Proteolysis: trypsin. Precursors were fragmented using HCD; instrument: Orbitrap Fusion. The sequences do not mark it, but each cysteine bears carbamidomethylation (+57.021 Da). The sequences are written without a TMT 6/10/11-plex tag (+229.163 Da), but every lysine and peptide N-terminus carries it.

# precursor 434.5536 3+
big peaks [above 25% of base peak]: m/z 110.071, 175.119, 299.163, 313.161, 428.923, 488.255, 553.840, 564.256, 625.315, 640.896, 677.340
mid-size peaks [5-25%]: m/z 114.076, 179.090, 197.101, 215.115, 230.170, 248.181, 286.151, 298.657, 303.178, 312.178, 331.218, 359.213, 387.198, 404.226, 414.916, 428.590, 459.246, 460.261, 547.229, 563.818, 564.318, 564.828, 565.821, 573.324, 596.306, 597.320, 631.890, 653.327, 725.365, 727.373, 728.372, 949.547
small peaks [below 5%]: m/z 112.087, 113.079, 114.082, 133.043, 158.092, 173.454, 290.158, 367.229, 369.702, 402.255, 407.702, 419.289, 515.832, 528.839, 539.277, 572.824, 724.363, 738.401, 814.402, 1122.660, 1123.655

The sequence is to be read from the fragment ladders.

Precursor: m/z 434.5536; charge: 3+; neutral mass: 1300.639 Da.

y series, reading in from the C-terminus, initial value water plus a proton (19.018):
y1 175.119: +156.101 = R
y2 303.178: +128.059 = Q
y3 404.226: +101.048 = T
y4 564.256: +160.030 = C(+57.02)
y5 677.340: +113.084 = L/I
y6 814.402: +137.062 = H
Beyond the last y ion, up to the whole peptide (MH+): 487.24 = a mass that would fit E + E, after taking off the terminal +229.16

b series, N-terminal residue first, counted from a proton (1.007):
b1 359.213: +358.206 = E with the terminal +229.16
b2 488.255: +129.042 = E
b3 625.315: +137.060 = H
b4 738.401: +113.086 = L/I

Peptide: EEHLCTQR | calculated mass: 1300.640 Da. The mass differences alone cannot distinguish L from I.

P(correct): 99%
Annotated peaks:
- immonium H, 110.071
- immonium R-NH3, 112.087
- immonium C(cam), 133.043
- y1-NH3, 158.092
- y1, 175.119
- cleaved tag, 230.170
- y2-NH3, 286.151
- y2, 303.178
- b3^2, 313.161
- a1, 331.218
- b1, 359.213
- b4^2, 369.702
- y3-NH3, 387.198
- y3, 404.226
- y6^2, 407.702
- a2, 460.261
- b2, 488.255
- y4-NH3, 547.229
- y4, 564.256
- a3, 597.320
- b3, 625.315
- y5, 677.340
- b4, 738.401
- y6, 814.402